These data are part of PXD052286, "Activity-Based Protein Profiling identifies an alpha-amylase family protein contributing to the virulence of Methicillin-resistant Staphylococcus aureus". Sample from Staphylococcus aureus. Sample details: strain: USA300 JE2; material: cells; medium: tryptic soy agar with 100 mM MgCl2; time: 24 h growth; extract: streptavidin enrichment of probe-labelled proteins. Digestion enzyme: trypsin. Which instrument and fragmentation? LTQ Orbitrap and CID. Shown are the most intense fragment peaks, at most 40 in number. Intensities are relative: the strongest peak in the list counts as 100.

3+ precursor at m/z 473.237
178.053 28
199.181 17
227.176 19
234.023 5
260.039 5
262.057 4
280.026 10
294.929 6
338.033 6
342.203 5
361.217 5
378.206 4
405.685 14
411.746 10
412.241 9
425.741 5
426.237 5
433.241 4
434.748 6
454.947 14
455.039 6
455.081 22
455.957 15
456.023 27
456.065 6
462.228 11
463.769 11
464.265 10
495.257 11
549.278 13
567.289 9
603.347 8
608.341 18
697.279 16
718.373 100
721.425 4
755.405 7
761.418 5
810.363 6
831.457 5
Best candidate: HVSDEELINYAK (0.90)
PTMs: none; Formula: C62H96N16O22; Monoisotopic mass: 1416.6885 Da; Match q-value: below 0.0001; Stretches of unproven order: H1-E5, N9-K12
Fragment ions: 361.22 y6²⁺, 405.69 b7²⁺, 425.74 y7²⁺, 462.23 b8²⁺, 495.26 y4, 608.34 y5, 697.28 b6, 721.43 y6, 810.36 b7